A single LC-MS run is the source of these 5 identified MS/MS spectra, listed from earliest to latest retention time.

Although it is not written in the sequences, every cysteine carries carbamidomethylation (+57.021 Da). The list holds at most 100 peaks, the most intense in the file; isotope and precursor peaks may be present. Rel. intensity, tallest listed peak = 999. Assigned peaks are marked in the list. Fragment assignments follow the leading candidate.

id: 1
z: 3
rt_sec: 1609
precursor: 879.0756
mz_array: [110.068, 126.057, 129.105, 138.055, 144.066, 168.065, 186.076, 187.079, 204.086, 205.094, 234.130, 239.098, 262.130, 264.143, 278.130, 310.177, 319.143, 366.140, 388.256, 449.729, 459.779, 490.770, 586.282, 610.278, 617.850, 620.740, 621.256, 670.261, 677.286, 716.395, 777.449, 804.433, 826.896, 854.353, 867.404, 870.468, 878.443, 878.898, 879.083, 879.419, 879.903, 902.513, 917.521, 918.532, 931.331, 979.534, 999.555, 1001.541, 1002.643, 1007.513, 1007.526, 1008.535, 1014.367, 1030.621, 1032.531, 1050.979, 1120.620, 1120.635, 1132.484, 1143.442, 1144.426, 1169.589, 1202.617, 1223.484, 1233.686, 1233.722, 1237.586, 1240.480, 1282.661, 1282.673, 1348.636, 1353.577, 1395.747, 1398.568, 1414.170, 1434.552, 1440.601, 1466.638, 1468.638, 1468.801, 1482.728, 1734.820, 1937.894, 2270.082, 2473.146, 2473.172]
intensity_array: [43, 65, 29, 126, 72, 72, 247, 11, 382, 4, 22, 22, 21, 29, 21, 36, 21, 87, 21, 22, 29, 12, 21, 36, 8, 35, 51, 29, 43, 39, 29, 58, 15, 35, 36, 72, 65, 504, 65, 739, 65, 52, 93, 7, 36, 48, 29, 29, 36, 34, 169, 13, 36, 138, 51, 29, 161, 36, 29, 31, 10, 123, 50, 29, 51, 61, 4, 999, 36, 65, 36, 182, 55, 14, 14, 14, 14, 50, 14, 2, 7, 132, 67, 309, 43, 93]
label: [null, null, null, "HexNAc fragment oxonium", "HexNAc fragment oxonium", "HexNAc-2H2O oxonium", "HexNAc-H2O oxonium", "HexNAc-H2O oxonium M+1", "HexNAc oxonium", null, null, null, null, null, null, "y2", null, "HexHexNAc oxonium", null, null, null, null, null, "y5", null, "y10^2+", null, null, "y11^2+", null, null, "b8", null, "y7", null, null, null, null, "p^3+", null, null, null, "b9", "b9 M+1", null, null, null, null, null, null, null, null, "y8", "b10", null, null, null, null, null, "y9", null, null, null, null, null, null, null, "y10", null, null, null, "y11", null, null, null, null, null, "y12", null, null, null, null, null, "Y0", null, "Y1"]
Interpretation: RVT[+365.1322]GVPGHIIPECDENGEYK
Estimated probability: 0.90
Runners-up: nothing close
Stretches of unproven order: R1-H8, D14-E15, N16-E18, Y19-K20

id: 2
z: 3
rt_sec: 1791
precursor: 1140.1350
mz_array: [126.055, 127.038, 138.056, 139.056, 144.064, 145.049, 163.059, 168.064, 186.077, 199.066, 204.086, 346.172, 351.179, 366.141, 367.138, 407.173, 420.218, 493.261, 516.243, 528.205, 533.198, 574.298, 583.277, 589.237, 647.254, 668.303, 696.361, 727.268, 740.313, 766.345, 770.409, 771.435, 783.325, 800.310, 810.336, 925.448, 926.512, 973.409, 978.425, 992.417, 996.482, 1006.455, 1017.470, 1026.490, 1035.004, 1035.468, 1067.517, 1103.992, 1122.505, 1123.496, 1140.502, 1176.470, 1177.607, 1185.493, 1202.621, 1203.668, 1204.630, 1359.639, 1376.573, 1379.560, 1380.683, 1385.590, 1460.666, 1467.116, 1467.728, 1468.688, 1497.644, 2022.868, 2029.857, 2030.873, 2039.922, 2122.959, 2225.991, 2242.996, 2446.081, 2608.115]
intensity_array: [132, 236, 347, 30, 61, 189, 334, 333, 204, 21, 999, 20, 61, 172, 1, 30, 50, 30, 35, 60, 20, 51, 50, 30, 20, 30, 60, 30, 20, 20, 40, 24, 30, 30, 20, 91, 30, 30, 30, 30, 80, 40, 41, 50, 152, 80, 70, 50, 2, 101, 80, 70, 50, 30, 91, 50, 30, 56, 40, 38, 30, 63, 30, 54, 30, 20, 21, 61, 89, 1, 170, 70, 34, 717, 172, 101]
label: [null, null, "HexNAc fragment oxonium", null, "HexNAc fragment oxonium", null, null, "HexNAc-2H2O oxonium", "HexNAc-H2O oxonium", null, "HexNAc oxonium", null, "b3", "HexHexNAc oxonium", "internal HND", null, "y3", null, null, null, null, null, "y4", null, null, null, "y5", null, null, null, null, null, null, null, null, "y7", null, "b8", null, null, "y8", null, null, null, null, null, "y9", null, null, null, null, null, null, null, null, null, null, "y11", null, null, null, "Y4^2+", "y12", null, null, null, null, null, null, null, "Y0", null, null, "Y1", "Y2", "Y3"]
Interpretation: VNHN[+1378.4757]DTYEAANDIYSWK
Estimated probability: 0.90
Runners-up: nothing close
Stretches of unproven order: V1-H3, N4-D5, Y7-E8, N11-D12, S15-K17

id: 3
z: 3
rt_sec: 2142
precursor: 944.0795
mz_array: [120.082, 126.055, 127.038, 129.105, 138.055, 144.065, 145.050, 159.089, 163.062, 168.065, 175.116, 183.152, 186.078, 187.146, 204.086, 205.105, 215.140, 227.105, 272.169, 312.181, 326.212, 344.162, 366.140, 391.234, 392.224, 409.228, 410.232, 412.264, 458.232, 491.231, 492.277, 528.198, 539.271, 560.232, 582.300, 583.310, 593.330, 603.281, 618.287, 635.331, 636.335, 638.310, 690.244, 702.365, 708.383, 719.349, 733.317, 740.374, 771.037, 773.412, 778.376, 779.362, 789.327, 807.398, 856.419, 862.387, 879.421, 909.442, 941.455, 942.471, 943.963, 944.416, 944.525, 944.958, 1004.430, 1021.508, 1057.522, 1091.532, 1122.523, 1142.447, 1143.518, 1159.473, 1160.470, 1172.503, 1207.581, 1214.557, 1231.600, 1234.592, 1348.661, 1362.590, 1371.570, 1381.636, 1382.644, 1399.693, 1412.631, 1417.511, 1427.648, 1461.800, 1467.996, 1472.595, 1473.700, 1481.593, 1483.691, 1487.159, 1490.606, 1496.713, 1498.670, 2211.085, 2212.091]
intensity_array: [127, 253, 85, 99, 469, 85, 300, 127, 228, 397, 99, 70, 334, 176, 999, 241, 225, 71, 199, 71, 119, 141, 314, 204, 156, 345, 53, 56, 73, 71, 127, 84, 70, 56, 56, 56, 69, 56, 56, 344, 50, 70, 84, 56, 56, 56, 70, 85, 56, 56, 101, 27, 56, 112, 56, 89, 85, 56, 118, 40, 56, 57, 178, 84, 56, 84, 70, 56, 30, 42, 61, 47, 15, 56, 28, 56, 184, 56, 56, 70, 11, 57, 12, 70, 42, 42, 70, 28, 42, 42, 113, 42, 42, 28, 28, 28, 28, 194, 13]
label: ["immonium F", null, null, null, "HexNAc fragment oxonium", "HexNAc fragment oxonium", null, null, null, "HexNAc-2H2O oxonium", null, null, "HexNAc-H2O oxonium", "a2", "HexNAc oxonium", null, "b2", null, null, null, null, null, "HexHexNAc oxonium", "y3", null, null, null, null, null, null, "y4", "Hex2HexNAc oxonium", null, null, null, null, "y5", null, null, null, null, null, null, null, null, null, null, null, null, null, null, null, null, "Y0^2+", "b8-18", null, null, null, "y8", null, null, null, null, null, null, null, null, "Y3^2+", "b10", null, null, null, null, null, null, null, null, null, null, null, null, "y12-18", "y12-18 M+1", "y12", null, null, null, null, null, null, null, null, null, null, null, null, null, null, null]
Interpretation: TIEELSSN[+1216.4229]FTTPFK
Estimated probability: 0.90
Runners-up: nothing close
Stretches of unproven order: T1-I2, E3-S6, S7-F9, P12-K14

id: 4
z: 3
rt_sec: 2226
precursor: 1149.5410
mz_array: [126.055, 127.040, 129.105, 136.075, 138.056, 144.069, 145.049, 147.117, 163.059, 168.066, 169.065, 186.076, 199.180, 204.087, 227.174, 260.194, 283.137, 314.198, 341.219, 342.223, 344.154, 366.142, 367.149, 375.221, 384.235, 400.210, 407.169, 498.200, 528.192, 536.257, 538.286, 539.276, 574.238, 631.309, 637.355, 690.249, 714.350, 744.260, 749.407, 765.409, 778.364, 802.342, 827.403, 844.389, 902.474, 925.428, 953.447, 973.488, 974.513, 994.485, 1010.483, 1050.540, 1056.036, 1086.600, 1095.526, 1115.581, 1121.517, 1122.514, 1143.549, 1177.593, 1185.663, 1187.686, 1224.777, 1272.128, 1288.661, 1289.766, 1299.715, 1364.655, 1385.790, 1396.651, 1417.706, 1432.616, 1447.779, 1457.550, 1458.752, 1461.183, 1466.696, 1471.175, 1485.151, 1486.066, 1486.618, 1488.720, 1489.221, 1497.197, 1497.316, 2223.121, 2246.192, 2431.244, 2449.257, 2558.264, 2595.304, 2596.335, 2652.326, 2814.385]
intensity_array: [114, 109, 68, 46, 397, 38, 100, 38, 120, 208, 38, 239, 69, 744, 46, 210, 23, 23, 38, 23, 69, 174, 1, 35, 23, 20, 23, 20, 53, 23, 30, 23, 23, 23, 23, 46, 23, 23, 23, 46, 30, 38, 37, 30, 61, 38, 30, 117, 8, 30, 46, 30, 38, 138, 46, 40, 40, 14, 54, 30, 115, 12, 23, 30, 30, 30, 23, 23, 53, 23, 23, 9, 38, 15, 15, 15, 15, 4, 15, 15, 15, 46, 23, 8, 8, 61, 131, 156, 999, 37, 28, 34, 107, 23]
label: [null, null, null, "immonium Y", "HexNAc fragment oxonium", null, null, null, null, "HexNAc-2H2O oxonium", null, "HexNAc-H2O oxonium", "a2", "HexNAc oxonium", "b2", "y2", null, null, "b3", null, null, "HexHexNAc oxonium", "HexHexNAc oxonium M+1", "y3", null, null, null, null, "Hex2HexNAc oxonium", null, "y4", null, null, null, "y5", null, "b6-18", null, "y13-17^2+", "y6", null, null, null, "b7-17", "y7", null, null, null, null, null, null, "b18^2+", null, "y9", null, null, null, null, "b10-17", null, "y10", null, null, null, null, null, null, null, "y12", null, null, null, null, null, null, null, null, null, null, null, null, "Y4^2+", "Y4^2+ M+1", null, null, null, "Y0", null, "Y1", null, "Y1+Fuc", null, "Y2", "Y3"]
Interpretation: LLNYNN[+1200.4280]ESLVLAHQVYDIK
Estimated probability: 0.90
Runners-up: nothing close
Stretches of unproven order: Y4-E7, S8-L9, L11-A12

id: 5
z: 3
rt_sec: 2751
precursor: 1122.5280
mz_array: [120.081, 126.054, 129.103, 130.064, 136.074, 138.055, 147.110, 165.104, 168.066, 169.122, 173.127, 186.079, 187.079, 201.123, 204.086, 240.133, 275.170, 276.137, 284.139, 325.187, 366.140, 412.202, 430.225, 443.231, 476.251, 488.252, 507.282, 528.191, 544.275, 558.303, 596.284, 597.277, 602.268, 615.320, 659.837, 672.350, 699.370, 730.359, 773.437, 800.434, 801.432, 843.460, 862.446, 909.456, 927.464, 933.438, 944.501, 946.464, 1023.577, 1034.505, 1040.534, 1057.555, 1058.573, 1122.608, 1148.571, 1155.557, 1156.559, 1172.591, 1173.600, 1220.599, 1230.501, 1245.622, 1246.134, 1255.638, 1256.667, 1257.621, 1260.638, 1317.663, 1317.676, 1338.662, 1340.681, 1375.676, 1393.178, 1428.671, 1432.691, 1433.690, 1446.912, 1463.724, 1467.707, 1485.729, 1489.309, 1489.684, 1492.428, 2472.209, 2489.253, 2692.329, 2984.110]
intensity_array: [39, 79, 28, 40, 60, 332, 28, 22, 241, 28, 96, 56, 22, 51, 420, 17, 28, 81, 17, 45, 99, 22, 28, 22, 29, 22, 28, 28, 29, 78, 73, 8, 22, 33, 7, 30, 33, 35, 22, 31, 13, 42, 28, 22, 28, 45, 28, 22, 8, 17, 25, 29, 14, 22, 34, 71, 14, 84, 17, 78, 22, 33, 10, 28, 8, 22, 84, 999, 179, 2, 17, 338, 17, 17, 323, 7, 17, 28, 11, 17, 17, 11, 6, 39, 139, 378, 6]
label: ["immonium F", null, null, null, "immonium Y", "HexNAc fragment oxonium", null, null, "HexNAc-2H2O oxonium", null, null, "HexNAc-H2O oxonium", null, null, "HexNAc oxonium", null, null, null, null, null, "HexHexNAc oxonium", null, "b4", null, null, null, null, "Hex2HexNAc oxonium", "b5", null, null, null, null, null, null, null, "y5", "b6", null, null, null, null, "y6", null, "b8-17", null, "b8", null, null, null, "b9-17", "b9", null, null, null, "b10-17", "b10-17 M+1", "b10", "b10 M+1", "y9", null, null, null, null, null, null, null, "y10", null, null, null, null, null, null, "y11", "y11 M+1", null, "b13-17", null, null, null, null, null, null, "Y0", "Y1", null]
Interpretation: TAEKNWTLIDPPNFYYTFLR carrying about 876 Da of N-glycan of unsettled composition
Estimated probability: 0.90
Runners-up: nothing close

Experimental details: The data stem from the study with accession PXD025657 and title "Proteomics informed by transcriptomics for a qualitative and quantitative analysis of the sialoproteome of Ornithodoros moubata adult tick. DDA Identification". The sample was sourced from Ornithodoros moubata. Sample details: material: saliva; time: adult. The proteins had been digested by trypsin. Recorded on TripleTOF 6600.